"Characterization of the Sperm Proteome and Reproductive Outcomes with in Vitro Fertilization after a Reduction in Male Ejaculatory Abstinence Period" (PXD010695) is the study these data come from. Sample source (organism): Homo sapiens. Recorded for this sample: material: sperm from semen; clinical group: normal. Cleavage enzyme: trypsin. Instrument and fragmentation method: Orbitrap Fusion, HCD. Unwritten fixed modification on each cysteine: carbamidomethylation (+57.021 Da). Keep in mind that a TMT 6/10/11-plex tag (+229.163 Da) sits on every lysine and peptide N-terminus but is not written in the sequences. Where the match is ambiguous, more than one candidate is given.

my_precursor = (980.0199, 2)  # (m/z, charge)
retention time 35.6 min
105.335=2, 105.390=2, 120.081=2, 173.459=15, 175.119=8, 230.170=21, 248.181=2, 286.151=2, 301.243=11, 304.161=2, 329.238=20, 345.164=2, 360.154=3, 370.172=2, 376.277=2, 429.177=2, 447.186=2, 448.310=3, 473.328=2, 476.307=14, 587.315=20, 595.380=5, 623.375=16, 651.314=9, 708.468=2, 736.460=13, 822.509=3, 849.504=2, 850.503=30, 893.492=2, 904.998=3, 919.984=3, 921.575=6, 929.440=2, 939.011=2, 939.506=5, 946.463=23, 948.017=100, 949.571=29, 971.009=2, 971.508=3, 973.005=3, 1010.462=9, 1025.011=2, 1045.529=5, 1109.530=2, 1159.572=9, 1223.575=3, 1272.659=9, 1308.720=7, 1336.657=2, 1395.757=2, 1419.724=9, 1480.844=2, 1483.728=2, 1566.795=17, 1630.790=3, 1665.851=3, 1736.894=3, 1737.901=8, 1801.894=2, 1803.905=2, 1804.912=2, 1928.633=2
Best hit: VFFLNVPFDSIM[+15.9949]ER
Confidence: 0.99
Alternatives: nothing close
Modified residues: oxidation on M12
Formula: C89[13C]4H140N19[15N]O24S
Theoretical neutral mass: 1958.0175 Da
Error: +4.0 ppm
Cleavages seen: 10 of 13
Organism: Homo sapiens
Precursor neutral mass: 1958.025 Da
Annotation:
immonium F: 120.081
y1: 175.119
intact tag: 230.170
y2-H2O: 286.151
a1: 301.243
y2: 304.161
b1: 329.238
int(PFD): 360.154
int(PFDS): 447.186
a2: 448.310
b2: 476.307
y5-CH4SO: 587.315
a3: 595.380
b3: 623.375
y5: 651.314
a4: 708.468
b4: 736.460
a5: 822.509
b5: 850.503
a6: 921.575
y8-CH4SO: 946.463
precursor-CH4SO++: 948.017
b6: 949.571
precursor-H2O++: 971.009
precursor-NH3++: 971.508
y8: 1010.462
y9-CH4SO: 1045.529
y9: 1109.530
y10-CH4SO: 1159.572
y10: 1223.575
y11-CH4SO: 1272.659
b9: 1308.720
y11: 1336.657
b10: 1395.757
y12-CH4SO: 1419.724
y12: 1483.728
y13-CH4SO: 1566.795
y13: 1630.790